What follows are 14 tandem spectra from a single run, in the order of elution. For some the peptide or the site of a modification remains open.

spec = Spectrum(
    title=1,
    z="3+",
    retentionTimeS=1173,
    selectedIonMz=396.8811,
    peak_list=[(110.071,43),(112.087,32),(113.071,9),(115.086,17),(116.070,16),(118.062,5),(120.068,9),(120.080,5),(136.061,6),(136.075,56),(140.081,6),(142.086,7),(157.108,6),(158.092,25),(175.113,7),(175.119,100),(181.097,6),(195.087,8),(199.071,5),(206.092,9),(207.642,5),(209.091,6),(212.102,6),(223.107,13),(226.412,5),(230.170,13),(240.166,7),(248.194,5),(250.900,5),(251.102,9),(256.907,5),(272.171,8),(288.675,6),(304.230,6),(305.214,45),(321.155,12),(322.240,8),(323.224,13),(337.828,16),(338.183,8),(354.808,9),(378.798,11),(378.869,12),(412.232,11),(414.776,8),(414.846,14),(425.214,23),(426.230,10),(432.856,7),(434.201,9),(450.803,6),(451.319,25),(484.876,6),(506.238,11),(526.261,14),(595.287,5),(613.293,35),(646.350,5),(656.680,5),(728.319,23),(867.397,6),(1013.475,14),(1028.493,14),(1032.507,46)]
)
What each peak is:
- 112.09: immonium R-NH3
- 136.08: immonium Y
- 157.11: y1-H2O+
- 158.09: y1-NH3+
- 175.12: y1+
- 288.68: b2++
- 305.21: whole tag
- 321.16: y2-NH3+
- 338.18: y2+
- 425.21: y3+
- 426.23: b5++
- 526.26: y4+
- 595.29: y5-H2O+
- 613.29: y5+
- 646.35: b3-NH3+
- 728.32: y6+
Match: (tmtpro)-RDSTSYR, probability 99%
Source protein: Probable ATP-dependent RNA helicase DDX17 (Ddx17, Q501J6)

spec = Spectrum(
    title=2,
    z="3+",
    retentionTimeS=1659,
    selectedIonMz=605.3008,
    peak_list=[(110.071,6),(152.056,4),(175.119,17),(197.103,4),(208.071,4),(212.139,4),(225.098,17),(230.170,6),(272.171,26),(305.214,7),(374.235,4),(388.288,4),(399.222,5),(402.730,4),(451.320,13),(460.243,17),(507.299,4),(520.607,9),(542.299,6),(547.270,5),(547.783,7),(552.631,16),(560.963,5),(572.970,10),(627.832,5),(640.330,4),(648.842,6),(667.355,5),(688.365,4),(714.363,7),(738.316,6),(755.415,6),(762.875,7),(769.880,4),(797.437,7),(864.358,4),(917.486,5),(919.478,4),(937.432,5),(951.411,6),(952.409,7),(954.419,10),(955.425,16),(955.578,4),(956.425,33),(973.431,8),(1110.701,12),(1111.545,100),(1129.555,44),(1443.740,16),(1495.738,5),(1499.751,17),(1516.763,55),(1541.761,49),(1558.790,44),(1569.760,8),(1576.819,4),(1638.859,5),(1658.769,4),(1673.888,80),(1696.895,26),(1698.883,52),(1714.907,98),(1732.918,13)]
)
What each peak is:
- 175.12: y1+
- 272.17: y2+
- 305.21: whole tag
- 399.22: y7-H3PO4++
- 402.73: b4++
- 460.24: b5++
- 648.84: y11-H3PO4++
- 688.37: b9++
- 797.44: y7-H3PO4+
- 919.48: b5+
Match: (tmtpro)-DRVEDNSVRS(ph)PR, probability 90%
Source protein: PHD finger protein 3 (Phf3, B2RQG2)

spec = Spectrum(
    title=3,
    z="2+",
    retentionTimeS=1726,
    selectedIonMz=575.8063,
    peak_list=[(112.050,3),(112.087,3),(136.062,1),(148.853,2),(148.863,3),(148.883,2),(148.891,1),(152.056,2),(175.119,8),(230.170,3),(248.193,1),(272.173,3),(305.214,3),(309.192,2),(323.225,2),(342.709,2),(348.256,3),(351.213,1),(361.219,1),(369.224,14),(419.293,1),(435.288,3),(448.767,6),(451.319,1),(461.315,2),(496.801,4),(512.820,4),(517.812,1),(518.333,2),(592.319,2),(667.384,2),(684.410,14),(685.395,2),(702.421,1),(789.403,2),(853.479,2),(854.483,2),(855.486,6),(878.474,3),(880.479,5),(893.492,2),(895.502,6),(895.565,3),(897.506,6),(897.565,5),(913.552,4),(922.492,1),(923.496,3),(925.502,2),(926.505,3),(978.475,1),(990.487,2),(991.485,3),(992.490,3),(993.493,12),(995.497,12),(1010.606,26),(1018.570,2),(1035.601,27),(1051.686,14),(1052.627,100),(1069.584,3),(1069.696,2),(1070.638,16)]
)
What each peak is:
- 112.09: immonium R-NH3
- 175.12: y1+
- 272.17: y2+
- 305.21: whole tag
- 342.71: b4-H3PO4++
- 351.21: y3-H2O+
- 369.22: y3+
- 461.32: b1+
- 518.33: b2+
- 592.32: y6-H3PO4+
- 684.41: b4-H3PO4+
Match: (tmtpro)-RGPS(ph)PPR, probability 90%

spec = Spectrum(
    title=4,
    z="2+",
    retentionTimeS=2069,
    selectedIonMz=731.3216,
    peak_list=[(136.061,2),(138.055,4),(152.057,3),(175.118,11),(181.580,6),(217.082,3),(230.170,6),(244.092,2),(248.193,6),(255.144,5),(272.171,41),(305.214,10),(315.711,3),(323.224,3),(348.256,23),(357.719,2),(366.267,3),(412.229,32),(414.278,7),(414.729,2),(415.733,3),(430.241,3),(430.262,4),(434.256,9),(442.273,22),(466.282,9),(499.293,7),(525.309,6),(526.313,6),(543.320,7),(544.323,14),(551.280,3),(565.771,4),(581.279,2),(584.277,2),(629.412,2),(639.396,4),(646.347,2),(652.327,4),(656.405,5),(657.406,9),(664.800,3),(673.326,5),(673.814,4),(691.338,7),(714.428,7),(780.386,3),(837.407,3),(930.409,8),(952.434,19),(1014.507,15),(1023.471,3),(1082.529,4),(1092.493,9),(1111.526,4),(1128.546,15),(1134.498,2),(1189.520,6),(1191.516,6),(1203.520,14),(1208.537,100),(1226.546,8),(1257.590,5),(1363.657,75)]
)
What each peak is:
- 175.12: y1+
- 244.09: int. GDA
- 255.14: y2-NH3+
- 272.17: y2+
- 305.21: whole tag
- 412.23: y4-H3PO4+
- 434.26: b1+
- 584.28: y6-H3PO4+
- 652.33: b3+
- 780.39: b4+
- 837.41: b5+
- 930.41: y9-H3PO4+
- 952.43: b6+
- 1023.47: b7+
- 1092.49: b8-H3PO4+
Match: (tmtpro)-EMSQGDAS(ph)PR, probability 99%
Source protein: Transcription factor HIVEP2 (Hivep2, Q3UHF7)

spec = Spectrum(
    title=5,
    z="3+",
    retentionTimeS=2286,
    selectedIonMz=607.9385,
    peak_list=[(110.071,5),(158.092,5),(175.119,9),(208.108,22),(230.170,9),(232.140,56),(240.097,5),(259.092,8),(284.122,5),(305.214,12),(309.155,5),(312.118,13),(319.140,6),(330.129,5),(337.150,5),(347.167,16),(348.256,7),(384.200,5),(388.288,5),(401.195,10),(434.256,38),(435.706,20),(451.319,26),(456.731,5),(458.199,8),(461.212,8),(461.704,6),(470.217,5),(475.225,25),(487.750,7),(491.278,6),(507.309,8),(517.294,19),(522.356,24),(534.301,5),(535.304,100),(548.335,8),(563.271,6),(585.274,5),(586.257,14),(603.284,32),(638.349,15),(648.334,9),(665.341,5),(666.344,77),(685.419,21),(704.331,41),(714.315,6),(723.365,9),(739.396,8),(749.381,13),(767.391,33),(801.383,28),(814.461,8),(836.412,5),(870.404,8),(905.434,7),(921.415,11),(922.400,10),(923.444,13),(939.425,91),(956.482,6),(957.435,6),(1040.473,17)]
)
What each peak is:
- 158.09: y1-NH3+
- 175.12: y1+
- 232.14: y2+
- 305.21: whole tag
- 347.17: y3+
- 401.20: y7++
- 434.26: b1+
- 435.71: y8-H3PO4++
- 458.20: y4-NH3+
- 475.23: y4+
- 507.31: a2+
- 517.29: b2-H2O+
- 535.30: b2+
- 585.27: y5-H2O+
- 586.26: y5-NH3+
- 603.28: y5+
- 638.35: a3+
- 648.33: b3-H2O+
- 666.34: b3+
- 704.33: y6+
- 739.40: a4+
- 749.38: b4-H2O+
- 767.39: b4+
- 801.38: y7+
- 836.41: b5-H2O+
- 870.40: y8-H3PO4+
- 923.44: b6-H3PO4+
- 957.44: y9-H3PO4+
Match: (tmtpro)-ETMTSS(ph)PTQQDGR, probability 95%
Source protein: Centrosome-associated protein CEP250 (Cep250, Q60952)

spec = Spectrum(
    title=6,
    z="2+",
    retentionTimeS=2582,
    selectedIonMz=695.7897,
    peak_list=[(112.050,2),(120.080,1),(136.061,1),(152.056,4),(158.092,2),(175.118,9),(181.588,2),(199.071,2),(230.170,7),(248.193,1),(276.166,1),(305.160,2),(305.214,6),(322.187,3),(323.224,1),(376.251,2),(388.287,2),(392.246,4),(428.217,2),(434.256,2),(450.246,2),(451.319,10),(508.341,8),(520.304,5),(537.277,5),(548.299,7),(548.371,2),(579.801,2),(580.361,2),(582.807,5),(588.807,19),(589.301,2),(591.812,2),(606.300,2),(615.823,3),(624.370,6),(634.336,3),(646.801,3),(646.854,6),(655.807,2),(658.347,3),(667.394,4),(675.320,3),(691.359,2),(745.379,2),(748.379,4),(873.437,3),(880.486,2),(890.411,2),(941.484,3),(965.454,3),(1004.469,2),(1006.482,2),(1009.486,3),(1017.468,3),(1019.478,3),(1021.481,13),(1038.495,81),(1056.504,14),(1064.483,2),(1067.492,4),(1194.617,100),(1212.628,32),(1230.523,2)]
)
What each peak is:
- 120.08: immonium F
- 158.09: y1-NH3+
- 175.12: y1+
- 305.16: y2-NH3+
- 305.21: whole tag
- 322.19: y2+
- 392.25: b1+
- 450.25: y3+
- 520.30: b2+
- 537.28: y4+
- 606.30: y5-H3PO4+
- 646.80: prec-H3PO4++
Match: (tmtpro)-SQS(ph)S(ph)SQFR, probability 85%
Source protein: Serine/threonine-protein phosphatase 2A 56 kDa regulatory subunit epsilon isoform (Ppp2r5e, Q61151)

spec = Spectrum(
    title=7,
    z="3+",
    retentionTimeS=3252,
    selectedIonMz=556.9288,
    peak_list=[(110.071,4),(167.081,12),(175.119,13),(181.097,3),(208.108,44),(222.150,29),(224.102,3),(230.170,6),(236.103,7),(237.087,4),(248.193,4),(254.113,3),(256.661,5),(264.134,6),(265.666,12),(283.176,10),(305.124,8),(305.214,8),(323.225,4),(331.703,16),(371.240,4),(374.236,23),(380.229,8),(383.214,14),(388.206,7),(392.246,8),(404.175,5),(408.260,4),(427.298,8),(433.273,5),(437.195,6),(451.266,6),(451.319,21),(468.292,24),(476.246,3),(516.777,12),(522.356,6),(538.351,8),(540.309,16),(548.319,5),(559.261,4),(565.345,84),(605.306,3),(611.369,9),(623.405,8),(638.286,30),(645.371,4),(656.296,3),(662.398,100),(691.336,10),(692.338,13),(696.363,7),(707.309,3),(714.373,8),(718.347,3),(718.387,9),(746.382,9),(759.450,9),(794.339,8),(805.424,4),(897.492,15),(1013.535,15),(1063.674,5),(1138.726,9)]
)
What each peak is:
- 175.12: y1+
- 283.18: y5++
- 305.21: whole tag
- 331.70: y6++
- 371.24: y3+
- 380.23: y7++
- 451.27: y4-NH3+
- 468.29: y4+
- 548.32: y5-NH3+
- 565.35: y5+
- 638.29: b3-H2O+
- 645.37: y6-NH3+
- 656.30: b3+
- 662.40: y6+
- 759.45: y7+
Match: (tmtpro)-S(ph)PSSS(ph)PPPPPVR, probability 55% / (tmtpro)-SPS(ph)SS(ph)PPPPPVR, probability 20% / (tmtpro)-S(ph)PSS(ph)SPPPPPVR, probability 10% / (tmtpro)-S(ph)PS(ph)SSPPPPPVR, probability 5%
Localization is not certain.
Source protein: Centlein (Cntln, A2AM05)

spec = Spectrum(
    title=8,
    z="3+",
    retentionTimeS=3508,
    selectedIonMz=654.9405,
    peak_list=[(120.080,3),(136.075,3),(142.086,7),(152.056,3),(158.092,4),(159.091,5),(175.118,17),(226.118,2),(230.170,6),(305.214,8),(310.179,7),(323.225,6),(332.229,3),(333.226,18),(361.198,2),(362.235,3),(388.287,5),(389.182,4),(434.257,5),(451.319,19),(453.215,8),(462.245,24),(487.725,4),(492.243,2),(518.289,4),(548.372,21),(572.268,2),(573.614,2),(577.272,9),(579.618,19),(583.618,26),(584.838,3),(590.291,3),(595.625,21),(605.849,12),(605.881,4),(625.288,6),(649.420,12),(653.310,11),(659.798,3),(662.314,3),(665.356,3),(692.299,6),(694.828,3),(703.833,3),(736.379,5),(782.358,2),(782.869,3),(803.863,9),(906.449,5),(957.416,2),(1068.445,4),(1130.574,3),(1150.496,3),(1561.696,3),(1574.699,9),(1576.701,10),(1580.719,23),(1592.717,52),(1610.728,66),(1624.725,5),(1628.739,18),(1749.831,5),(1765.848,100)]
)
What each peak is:
- 120.08: immonium F
- 158.09: y1-NH3+
- 159.09: immonium W
- 175.12: y1+
- 305.21: whole tag
- 361.20: y2+
- 362.24: b1+
- 453.22: y7++
- 462.25: y3+
- 487.73: y8-H3PO4++
- 518.29: b3-H3PO4+
- 577.27: y4+
- 625.29: y10-H3PO4++
- 665.36: b4-H3PO4+
- 692.30: y5+
Match: (tmtpro)-GSS(ph)FQS(ph)GRDDTWR, probability 55% / (tmtpro)-GS(ph)SFQS(ph)GRDDTWR, probability 35%
Localization is not certain.
Source protein: Exocyst complex component 2 (Exoc2, Q9D4H1)

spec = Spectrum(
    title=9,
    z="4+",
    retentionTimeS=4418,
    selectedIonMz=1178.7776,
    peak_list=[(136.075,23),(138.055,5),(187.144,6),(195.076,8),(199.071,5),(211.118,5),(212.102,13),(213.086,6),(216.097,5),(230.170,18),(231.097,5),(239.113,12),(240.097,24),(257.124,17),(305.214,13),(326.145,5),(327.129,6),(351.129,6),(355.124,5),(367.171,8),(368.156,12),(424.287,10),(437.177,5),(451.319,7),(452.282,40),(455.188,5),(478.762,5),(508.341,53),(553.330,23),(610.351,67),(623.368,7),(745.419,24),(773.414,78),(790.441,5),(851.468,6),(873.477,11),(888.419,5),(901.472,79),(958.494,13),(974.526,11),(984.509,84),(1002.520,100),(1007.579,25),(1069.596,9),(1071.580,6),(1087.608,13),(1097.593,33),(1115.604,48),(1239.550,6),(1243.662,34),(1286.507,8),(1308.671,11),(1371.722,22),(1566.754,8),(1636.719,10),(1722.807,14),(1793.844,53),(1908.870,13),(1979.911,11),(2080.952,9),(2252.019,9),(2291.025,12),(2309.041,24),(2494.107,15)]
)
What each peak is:
- 136.08: immonium Y
- 213.09: int. ET-H2O
- 216.10: int. QS
- 231.10: int. ET
- 257.12: int. QQ
- 305.21: whole tag
- 424.29: a1+
- 451.32: y1+
- 452.28: b1+
- 508.34: y2+
- 553.33: b2+
- 610.35: b3+
- 623.37: y3+
- 745.42: a4+
- 773.41: b4+
- 873.48: a5+
- 901.47: b5+
- 974.53: a6+
- 984.51: b6-H2O+
- 1002.52: b6+
- 1007.58: y6+
- 1087.61: a7+
- 1097.59: b7-H2O+
- 1115.60: b7+
- 1243.66: b8+
- 1308.67: y9+
- 1371.72: b9+
- 1566.75: y11+
- 1722.81: y13-H3PO4+
- 1793.84: y14-H3PO4+
- 1908.87: y15-H3PO4+
- 1979.91: y16-H3PO4+
- 2080.95: y17-H3PO4+
- 2252.02: y19-H3PO4+
- 2309.04: y20-H3PO4+
Match: (tmtpro)-FTGYQTIQQQSSSETEGEGGNTADASS(ph)EEEGDRVEDGK(tmtpro), probability 55% / (tmtpro)-FTGYQTIQQQSSSETEGEGGNTADAS(ph)SEEEGDRVEDGK(tmtpro), probability 40%
Localization is not certain.
Source protein: Hepatoma-derived growth factor-related protein 3 (Hdgfl3, Q9JMG7)

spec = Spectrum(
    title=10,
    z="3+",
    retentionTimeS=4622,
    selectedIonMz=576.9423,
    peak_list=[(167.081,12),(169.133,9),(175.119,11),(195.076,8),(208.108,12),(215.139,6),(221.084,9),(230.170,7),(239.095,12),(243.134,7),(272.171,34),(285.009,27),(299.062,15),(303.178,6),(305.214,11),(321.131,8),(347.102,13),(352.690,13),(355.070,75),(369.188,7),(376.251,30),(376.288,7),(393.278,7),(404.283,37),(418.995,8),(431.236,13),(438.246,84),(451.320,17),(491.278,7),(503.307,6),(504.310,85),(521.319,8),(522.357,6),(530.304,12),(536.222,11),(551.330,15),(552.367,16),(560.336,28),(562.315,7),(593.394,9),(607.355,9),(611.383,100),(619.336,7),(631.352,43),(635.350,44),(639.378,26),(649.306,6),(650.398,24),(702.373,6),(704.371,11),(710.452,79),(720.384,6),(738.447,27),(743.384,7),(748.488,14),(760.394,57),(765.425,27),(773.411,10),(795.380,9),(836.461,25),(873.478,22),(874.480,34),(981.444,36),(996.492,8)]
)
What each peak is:
- 175.12: y1+
- 272.17: y2+
- 305.21: whole tag
- 347.10: int. C(cam)AD
- 376.25: b1+
- 438.25: y4-H3PO4+
- 504.31: b2+
- 536.22: y4+
- 551.33: y5-H3PO4+
- 607.36: a3+
- 635.35: b3+
- 649.31: y5+
- 650.40: y6-H3PO4+
- 765.43: y7-H3PO4+
- 795.38: b4+
- 836.46: y8-H3PO4+
- 981.44: b6+
- 996.49: y9-H3PO4+
Match: (tmtpro)-AQMC(cam)ADVLPS(ph)PR, probability 99%
Source protein: DNA topoisomerase 2-alpha (Top2a, Q01320)

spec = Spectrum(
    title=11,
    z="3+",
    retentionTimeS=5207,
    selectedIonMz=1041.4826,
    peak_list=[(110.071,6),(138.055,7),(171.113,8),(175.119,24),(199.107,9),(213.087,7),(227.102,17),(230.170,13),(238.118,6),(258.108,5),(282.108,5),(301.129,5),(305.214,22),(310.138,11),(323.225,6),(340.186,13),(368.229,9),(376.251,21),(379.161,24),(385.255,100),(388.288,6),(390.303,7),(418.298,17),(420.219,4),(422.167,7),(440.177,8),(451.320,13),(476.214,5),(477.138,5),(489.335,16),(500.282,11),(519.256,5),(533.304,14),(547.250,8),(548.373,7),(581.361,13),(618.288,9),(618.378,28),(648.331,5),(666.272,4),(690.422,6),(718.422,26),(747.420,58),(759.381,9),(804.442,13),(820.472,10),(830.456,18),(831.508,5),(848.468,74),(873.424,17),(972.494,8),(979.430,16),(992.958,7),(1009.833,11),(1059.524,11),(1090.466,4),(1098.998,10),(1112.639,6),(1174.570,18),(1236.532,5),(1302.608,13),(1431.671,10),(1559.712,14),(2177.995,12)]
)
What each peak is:
- 171.11: int. TP-CO
- 175.12: y1+
- 199.11: int. TP
- 213.09: int. PD
- 258.11: int. EQ
- 305.21: whole tag
- 310.14: int. PPD
- 368.23: y3-NH3+
- 376.25: b1+
- 385.26: y3+
- 477.14: int. PPDS(ph)
- 489.34: b2+
- 500.28: y4+
- 618.38: b3+
- 747.42: b4+
- 759.38: y6+
- 820.47: a5+
- 830.46: b5-H2O+
- 848.47: b5+
- 873.42: y7+
- 972.49: y8+
- 1059.52: y9+
- 1302.61: y11+
- 1559.71: y13+
Match: (tmtpro)-ALEETPPDS(ph)PAAEQENSVNC(cam)VDPLR, probability 98%
Source protein: Terf1 (TRF1)-interacting nuclear factor 2 (Tinf2, A0A2I3BRL3)

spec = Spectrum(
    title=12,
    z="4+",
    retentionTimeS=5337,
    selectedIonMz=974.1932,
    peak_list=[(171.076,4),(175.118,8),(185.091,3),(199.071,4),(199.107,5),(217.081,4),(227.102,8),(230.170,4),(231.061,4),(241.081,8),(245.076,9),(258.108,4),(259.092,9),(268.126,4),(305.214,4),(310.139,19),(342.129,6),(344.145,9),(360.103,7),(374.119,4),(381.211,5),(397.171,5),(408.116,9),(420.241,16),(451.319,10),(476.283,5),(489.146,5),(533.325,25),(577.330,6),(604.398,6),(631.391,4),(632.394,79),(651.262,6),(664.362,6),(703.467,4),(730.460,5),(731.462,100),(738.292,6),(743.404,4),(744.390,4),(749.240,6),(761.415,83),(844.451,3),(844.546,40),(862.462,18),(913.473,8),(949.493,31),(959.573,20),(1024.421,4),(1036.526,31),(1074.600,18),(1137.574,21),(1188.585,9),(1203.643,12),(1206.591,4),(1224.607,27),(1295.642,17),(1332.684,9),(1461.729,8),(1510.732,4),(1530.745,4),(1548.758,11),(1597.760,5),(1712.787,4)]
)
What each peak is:
- 175.12: y1+
- 185.09: int. SP
- 199.07: int. ES-H2O
- 199.11: int. TP
- 217.08: int. ES
- 227.10: int. PE
- 231.06: int. DD
- 241.08: int. EE-H2O
- 245.08: int. DE
- 259.09: int. EE
- 305.21: whole tag
- 342.13: int. PED
- 344.15: int. IDD
- 360.10: int. DDE
- 374.12: int. DEE
- 381.21: y7++
- 408.12: int. PET(ph)
- 420.24: b1+
- 476.28: y4+
- 489.15: int. DDEE
- 533.33: b2+
- 577.33: y5+
- 604.40: a3+
- 632.39: b3+
- 664.36: y6+
- 703.47: a4+
- 731.46: b4+
- 743.40: y7-H2O+
- 744.39: y7-NH3+
- 749.24: int. PET(ph)PED
- 761.42: y7+
- 844.45: y8-H2O+
- 844.55: b5+
- 862.46: y8+
- 949.49: y9+
- 959.57: b6+
- 1036.53: y10+
- 1074.60: b7+
- 1137.57: y11+
- 1203.64: b8+
- 1206.59: y12-H2O+
- 1224.61: y12+
- 1295.64: y13+
- 1332.68: b9+
- 1461.73: b10+
- 1510.73: y15+
- 1530.75: b11-H2O+
- 1548.76: b11+
- 1597.76: y16+
- 1712.79: y17+
Match: (tmtpro)-DLVVIDDEEESPET(ph)PEDSSQASTSSTPSTSTIR, probability 85% / (tmtpro)-DLVVIDDEEES(ph)PETPEDSSQASTSSTPSTSTIR, probability 10%
Localization is not certain.
Source protein: ETS-related transcription factor Elf-4 (Elf4, Q9Z2U4)

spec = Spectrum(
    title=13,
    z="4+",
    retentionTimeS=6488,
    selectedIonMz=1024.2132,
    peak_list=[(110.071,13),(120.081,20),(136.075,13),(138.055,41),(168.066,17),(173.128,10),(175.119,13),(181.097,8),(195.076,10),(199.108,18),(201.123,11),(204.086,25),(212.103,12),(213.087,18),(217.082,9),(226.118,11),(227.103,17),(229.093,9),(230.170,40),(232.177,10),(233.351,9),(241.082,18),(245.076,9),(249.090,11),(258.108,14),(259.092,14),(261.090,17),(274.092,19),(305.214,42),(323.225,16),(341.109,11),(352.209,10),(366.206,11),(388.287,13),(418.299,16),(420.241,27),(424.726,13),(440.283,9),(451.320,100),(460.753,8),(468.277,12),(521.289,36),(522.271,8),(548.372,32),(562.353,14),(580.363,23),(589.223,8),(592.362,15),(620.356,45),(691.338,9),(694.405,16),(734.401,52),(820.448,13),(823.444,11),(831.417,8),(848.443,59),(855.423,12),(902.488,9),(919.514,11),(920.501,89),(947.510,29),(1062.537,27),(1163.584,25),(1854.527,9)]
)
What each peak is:
- 120.08: immonium F
- 173.13: int. TV-CO
- 199.11: int. EP-CO
- 201.12: int. TV
- 217.08: int. DT
- 227.10: int. EP
- 229.09: int. NN
- 241.08: int. EE-H2O
- 249.09: int. TM(ox)
- 258.11: int. QE
- 259.09: int. EE
- 261.09: int. EM
- 305.21: whole tag
- 420.24: b1+
- 451.32: y1+
- 460.75: y5++
- 521.29: b2+
- 562.35: y2-H2O+
- 580.36: y2+
- 592.36: a3+
- 620.36: b3+
- 694.41: y3+
- 734.40: b4+
- 820.45: a5+
- 823.44: y4+
- 831.42: b5-NH3+
- 848.44: b5+
- 855.42: y12++
- 902.49: y5-H2O+
- 919.51: a6+
- 920.50: y5+
- 947.51: b6+
- 1062.54: b7+
- 1163.58: b8+
Match: (tmtpro)-DTVNNVDTS(ph)SSDFTM(ox)LQEMEEASLEPENEK(tmtpro), probability 20% / (tmtpro)-DTVNNVDTS(ph)SSDFTMLQEM(ox)EEASLEPENEK(tmtpro), probability 20% / (tmtpro)-DTVNNVDTSS(ph)SDFTM(ox)LQEMEEASLEPENEK(tmtpro), probability 15% / (tmtpro)-DTVNNVDTSSS(ph)DFTM(ox)LQEMEEASLEPENEK(tmtpro), probability 15%
Localization is not certain.

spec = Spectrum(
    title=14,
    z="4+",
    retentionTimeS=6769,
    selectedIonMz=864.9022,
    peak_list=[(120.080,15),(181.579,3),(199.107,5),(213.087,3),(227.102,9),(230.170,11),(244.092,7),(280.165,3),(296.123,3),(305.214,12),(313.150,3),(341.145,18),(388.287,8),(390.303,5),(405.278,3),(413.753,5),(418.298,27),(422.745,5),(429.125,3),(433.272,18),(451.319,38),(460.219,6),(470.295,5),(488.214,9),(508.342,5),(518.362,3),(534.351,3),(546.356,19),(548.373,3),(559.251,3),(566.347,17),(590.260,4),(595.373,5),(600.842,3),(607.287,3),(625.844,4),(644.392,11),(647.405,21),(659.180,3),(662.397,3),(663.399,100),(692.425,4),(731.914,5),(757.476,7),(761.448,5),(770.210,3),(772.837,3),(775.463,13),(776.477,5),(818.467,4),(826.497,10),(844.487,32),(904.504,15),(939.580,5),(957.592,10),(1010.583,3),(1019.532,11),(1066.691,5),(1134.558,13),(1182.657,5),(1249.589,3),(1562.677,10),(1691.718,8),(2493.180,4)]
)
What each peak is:
- 120.08: immonium F
- 199.11: int. PE-CO
- 213.09: int. PD
- 227.10: int. PE
- 244.09: int. EN
- 305.21: whole tag
- 341.15: int. PEN
- 405.28: a1+
- 433.27: b1+
- 451.32: y1+
- 488.21: int. PENF
- 518.36: a2+
- 546.36: b2+
- 566.35: y2+
- 647.41: b3+
- 663.40: y3+
- 775.46: b4+
- 776.48: y4+
- 904.50: b5+
- 1010.58: y6+
- 1019.53: b6+
- 1134.56: b7+
- 1249.59: b8+
- 1562.68: b11-H3PO4+
- 1691.72: b12-H3PO4+
Match: (tmtpro)-QITQEDDDS(ph)DEEVAPENFFSLPDK(tmtpro), probability 99%
Source protein: Papillary Renal Cell carcinoma (Translocation-associated) (Prcc, Q9EQC8)

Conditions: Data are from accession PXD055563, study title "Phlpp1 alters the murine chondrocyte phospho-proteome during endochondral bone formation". Sample from Mus musculus. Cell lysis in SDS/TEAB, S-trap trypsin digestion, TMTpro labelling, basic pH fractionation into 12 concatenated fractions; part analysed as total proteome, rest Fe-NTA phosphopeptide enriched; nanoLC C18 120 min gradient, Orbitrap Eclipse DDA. Enzymatic digestion was performed using trypsin.